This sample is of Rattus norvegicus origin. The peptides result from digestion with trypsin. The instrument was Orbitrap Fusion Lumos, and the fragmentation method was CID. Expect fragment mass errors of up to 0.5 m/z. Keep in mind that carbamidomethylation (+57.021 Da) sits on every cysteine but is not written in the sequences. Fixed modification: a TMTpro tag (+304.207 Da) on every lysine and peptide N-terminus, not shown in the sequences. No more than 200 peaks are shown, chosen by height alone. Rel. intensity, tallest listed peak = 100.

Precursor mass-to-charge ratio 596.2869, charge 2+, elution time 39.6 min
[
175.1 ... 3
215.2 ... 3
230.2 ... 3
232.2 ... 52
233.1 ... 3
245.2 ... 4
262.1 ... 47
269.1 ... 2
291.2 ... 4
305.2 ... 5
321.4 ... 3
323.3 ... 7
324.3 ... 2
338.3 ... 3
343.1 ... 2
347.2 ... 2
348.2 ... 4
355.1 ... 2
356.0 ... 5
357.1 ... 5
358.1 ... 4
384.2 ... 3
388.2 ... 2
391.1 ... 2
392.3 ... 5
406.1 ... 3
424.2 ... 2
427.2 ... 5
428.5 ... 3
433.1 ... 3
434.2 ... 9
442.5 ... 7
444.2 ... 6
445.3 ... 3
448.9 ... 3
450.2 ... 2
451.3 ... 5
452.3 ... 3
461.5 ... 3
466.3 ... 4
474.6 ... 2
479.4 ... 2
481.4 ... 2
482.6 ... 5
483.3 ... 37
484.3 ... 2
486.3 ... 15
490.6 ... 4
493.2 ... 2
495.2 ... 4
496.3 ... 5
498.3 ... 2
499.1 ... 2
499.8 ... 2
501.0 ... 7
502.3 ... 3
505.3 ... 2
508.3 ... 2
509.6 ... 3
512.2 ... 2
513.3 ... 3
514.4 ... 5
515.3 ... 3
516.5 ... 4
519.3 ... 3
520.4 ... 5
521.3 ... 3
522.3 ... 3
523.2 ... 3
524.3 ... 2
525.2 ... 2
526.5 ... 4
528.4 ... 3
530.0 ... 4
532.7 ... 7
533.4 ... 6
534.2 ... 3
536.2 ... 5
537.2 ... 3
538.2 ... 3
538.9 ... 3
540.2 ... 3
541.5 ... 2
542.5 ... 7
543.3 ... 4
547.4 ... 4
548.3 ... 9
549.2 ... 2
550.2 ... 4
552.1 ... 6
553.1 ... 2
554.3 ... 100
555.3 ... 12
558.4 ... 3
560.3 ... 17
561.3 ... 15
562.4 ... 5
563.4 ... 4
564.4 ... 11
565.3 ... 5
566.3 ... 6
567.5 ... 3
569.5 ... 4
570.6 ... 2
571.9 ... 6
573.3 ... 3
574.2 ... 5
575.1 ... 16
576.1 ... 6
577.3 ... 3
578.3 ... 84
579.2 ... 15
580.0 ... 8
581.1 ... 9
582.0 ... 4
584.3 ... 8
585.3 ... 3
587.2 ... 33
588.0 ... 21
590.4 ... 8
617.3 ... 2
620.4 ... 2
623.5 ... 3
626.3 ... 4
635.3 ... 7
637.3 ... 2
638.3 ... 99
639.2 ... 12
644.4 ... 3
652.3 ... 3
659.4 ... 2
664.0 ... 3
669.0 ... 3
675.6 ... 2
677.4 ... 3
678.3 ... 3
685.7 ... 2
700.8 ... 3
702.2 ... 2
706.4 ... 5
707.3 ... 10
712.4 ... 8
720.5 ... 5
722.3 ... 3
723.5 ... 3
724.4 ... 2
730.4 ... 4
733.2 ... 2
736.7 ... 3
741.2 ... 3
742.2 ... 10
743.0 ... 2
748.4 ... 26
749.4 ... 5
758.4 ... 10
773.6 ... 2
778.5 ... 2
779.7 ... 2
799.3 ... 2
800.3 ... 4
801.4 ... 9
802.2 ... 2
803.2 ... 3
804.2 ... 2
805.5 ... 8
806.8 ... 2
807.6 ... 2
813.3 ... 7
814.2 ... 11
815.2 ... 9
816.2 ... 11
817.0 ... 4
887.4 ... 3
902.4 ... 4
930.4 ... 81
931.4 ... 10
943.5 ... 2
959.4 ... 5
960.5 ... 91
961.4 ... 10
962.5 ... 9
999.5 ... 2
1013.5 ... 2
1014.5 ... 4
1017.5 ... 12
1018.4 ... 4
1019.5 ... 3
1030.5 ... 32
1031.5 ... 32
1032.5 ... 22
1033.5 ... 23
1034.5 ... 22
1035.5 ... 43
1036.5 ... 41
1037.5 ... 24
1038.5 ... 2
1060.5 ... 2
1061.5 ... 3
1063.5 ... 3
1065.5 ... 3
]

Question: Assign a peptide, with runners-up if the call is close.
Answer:
* SMDYESR, 85%

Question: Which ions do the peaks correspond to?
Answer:
  175.1 y1
  262.1 y2
  391.1 y3
  554.3 y4
  800.3 y6
  392.3 b1
  638.3 b3
  801.4 b4
  930.4 b5
  1017.5 b6
  587.2 precursor-H2O²⁺
  555.3 y4+i
  639.2 b3+i
  802.2 b4+i
  931.4 b5+i
  1018.4 b6+i

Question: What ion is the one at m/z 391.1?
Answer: m/z: 391.1 | Ion: y3 | Description: the last 3 residues (ESR), charge 1+

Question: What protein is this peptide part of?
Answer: Paternally-expressed gene 3 protein (Peg3, A0A8I5Y6D0), residues 171 to 177.